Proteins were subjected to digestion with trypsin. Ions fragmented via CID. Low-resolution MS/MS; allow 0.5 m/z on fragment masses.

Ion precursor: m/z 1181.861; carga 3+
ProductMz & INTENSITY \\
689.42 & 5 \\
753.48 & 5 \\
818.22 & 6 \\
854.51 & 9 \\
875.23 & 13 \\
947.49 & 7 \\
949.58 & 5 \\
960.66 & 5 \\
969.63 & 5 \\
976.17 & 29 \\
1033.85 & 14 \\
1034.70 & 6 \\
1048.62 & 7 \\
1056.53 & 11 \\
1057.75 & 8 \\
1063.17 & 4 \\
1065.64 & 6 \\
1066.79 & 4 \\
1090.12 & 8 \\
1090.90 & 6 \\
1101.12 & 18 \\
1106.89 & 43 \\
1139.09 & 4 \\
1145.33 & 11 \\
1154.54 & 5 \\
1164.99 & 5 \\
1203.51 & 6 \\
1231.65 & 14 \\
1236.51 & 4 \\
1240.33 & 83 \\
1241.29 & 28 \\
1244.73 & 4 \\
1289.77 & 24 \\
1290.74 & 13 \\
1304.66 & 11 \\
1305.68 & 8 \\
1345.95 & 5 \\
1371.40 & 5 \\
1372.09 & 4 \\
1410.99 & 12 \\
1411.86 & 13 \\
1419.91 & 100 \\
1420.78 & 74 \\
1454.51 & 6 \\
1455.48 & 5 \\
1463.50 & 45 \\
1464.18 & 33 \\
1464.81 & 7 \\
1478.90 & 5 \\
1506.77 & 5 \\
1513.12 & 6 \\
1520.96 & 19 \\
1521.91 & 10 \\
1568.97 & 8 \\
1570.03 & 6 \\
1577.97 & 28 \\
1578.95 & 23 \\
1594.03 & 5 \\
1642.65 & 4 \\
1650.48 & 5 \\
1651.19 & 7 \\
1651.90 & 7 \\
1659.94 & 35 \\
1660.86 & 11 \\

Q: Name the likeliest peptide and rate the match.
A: ILYNDSPYVGNEIDSDNKSDTFSDTFSNSGNK
Estimated confidence: high, 99%

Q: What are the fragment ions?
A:
y26 2+ or y13	1419.91
y23 2+	1240.33
y27 2+	1463.50
y30 3+	1106.89
y18 2+ or y27 3+	976.17
y29 2+	1577.97
y24 2+	1289.77
y28 2+	1520.96
y19 2+	1033.85
y16 2+	875.23
y10	1056.53
y12	1304.66
y8	854.51
y12 isotope	1305.68
y20 2+	1090.12
b9-NH3	1048.62
y11	1203.51
b9	1065.64
y21 2+	1154.54
y25 2+	1371.40
y9	969.63
b13	1478.90
y14	1506.77
b24 2+	1345.95
b8-NH3	949.58
y7	753.48
b22 2+	1244.73
b9 isotope	1066.79
b19 2+	1063.17
b11	1236.51

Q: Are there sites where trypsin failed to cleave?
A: Count: 1. Location: after K18.